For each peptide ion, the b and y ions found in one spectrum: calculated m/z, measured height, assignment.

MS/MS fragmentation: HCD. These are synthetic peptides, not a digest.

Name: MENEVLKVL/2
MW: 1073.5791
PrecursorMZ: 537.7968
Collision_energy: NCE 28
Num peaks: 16
132.1019 37 y1
231.1703 46 y2
261.0904 100 b2
359.2653 54 y3
375.1333 21 b3
407.7553 7 y7²⁺
422.7153 8 b7²⁺
472.2495 15 b8²⁺
472.3493 44 y4
504.1759 34 b4
571.4178 33 y5
603.2443 40 b5
700.4603 19 y6
716.3284 41 b6
814.5033 99 y7
844.4233 23 b7

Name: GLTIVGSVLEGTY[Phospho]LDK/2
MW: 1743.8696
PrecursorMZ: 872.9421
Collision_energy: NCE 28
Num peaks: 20
147.1128 3 y1
171.1128 8 b2
262.1397 3 y2
272.1605 40 b3
375.2238 3 y3
385.2445 23 b4
484.3130 8 b5
541.3344 2 b6
618.2535 10 y4
628.3665 2 b7
680.8234 6 y12²⁺
719.3011 5 y5
776.3226 41 y6
905.3652 20 y7
1018.4493 53 y8
1117.5177 14 y9
1204.5497 25 y10
1261.5712 100 y11
1360.6396 46 y12
1473.7236 2 y13

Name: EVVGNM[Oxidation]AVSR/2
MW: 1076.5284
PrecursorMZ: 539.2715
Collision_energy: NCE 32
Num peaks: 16
175.1190 13 y1
229.1183 93 b2
262.1510 54 y2
290.1496 8 y5²⁺
328.1867 5 b3
347.1711 17 y6²⁺
361.2194 29 y3
375.6818 11 y7²⁺
385.2082 4 b4
425.2160 62 y8²⁺
432.2565 48 y4
474.7502 2 y9²⁺
579.2919 22 y5
693.3348 18 y6
750.3563 100 y7
849.4247 50 y8

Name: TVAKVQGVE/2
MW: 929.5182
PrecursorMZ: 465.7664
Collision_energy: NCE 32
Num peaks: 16
148.0604 87 y1
201.1234 55 b2
247.1288 7 y2
272.1605 4 b3
304.1503 4 y3
342.7056 2 b7²⁺
400.2554 3 b4
432.2089 19 y4
499.3239 8 b5
531.2773 7 y5
627.3824 6 b6
659.3723 8 y6
684.4039 42 b7
730.4094 100 y7
783.4723 3 b8
829.4778 4 y8

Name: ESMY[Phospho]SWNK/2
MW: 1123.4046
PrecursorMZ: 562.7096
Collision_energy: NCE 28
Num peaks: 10
147.1128 19 y1
217.0819 9 b2
261.1557 33 y2
447.2350 17 y3
454.6722 58 y6²⁺
498.1883 9 y7²⁺
534.2671 60 y4
777.2968 100 y5
908.3372 37 y6
995.3693 9 y7

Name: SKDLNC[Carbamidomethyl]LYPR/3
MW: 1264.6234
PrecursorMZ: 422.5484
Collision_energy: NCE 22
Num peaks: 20
136.5895 2 y2²⁺
175.1190 6 y1
216.1343 3 b2
218.1212 4 y3²⁺
272.1717 41 y2
274.6632 1 y4²⁺
279.6477 6 b5²⁺
331.1612 1 b3
354.6785 8 y5²⁺
359.6631 19 b6²⁺
411.7000 2 y6²⁺
416.2051 2 b7²⁺
435.2350 100 y3
444.2453 3 b4
548.3191 29 y4
558.2882 8 b5
589.8030 2 y9²⁺
708.3497 7 y5
718.3188 26 b6
831.4029 8 b7

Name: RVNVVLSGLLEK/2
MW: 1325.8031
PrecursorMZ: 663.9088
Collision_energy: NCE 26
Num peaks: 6
147.1128 67 y1
276.1554 67 y2
825.4941 67 b8
938.5782 100 b9
1051.6622 100 b10
1180.7048 100 b11

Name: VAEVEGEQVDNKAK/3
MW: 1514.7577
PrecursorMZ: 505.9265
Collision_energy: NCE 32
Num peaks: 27
147.1128 12 y1
171.1128 70 b2
218.1499 17 y2
230.6475 2 y4²⁺
300.1554 35 b3
337.6952 3 y6²⁺
346.2449 7 y3
399.2238 4 b4
401.7245 6 y7²⁺
460.2878 26 y4
466.2458 4 y8²⁺
494.7565 39 y9²⁺
528.2664 5 b5
559.2778 63 y10²⁺
575.3148 49 y5
585.2878 4 b6
608.8120 67 y11²⁺
673.3333 71 y12²⁺
674.3832 43 y6
708.8519 100 y13²⁺
714.3304 2 b7
802.4418 31 y7
842.3890 7 b8
931.4843 11 y8
988.5058 60 y9
1117.5483 33 y10
1216.6168 7 y11

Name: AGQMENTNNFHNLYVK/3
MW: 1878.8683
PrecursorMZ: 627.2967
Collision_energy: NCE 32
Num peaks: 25
129.0659 62 b2
147.1128 78 y1
246.1812 49 y2
257.1244 100 b3
388.1649 11 b4
409.2445 34 y3
460.7531 7 y7²⁺
517.2075 3 b5
517.7745 11 y8²⁺
522.3286 15 y4
574.7960 24 y9²⁺
625.3198 43 y10²⁺
636.3715 37 y5
682.3413 62 y11²⁺
736.3228 2 b13²⁺
746.8626 54 y12²⁺
773.4304 45 y6
812.3828 67 y13²⁺
904.9229 4 y15²⁺
920.4988 23 y7
960.3840 2 b9
1034.5417 20 y8
1148.5847 19 y9
1249.6324 11 y10
1363.6753 7 y11

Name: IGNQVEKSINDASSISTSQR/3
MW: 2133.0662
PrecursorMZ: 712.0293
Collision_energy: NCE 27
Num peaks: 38
171.1128 4 b2
175.1190 3 y1
285.1557 6 b3
303.1775 2 y2
346.1903 3 y6²⁺
385.2138 1 b7²⁺
390.2096 10 y3
413.2143 10 b4
491.2572 20 y4
512.2827 8 b5
542.2933 6 b10²⁺
578.2892 100 y5
599.8068 21 b11²⁺
635.3253 12 b12²⁺
641.3253 9 b6
678.8413 4 b13²⁺
691.3734 35 y6
722.3574 4 b14²⁺
747.3813 7 y14²⁺
769.4203 3 b7
778.4053 47 y7
811.9026 18 y15²⁺
856.4523 9 b8
861.4368 21 y16²⁺
865.4374 67 y8
916.4553 4 b18²⁺
925.4661 7 y17²⁺
936.4745 18 y9
969.5364 7 b9
982.4876 6 y18²⁺
1010.9984 23 y19²⁺
1051.5015 11 y10
1083.5793 3 b10
1165.5443 13 y11
1198.6062 1 b11
1269.6433 6 b12
1365.6605 3 y13
1443.7074 3 b14

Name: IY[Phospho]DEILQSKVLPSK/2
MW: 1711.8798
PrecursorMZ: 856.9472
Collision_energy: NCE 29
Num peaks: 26
147.1128 5 y1
234.1448 7 y2
331.1976 100 y3
357.1210 20 b2
444.2816 24 y4
472.1479 18 b3
543.3501 6 y5
601.1906 59 b4
621.3768 2 y11²⁺
635.3099 3 b10²⁺
671.4450 7 y6
678.8903 7 y12²⁺
714.2746 30 b5
758.4771 24 y7
800.4052 11 y13²⁺
827.3586 10 b6
886.5356 30 y8
955.4172 7 b7
999.6197 44 y9
1042.4492 4 b8
1112.7037 13 y10
1170.5442 4 b9
1241.7463 6 y11
1269.6127 16 b10
1356.7733 8 y12
1382.6967 39 b11

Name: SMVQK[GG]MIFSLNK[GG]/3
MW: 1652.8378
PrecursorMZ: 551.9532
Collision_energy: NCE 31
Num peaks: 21
219.0798 70 b2
261.1557 92 y1
318.1482 19 b3
344.6760 3 b5²⁺
361.6952 4 y5²⁺
375.1987 100 y2
410.1962 5 b6²⁺
446.2068 13 b4
488.2827 34 y3
575.3148 50 y4
604.8264 5 y8²⁺
640.3305 3 b10²⁺
668.8557 6 y9²⁺
688.3447 22 b5
718.3900 7 y10²⁺
722.3832 58 y5
819.3851 48 b6
835.4672 18 y6
932.4692 20 b7
966.5077 8 y7
1208.6456 5 y8

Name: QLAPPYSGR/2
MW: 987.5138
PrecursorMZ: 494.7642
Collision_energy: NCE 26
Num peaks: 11
242.1499 22 b2
290.1479 4 y5²⁺
313.1870 21 b3
319.1725 4 y3
338.6743 100 y6²⁺
374.1928 4 y7²⁺
482.2358 3 y4
579.2885 30 y5
676.3413 87 y6
747.3784 50 y7
860.4625 3 y8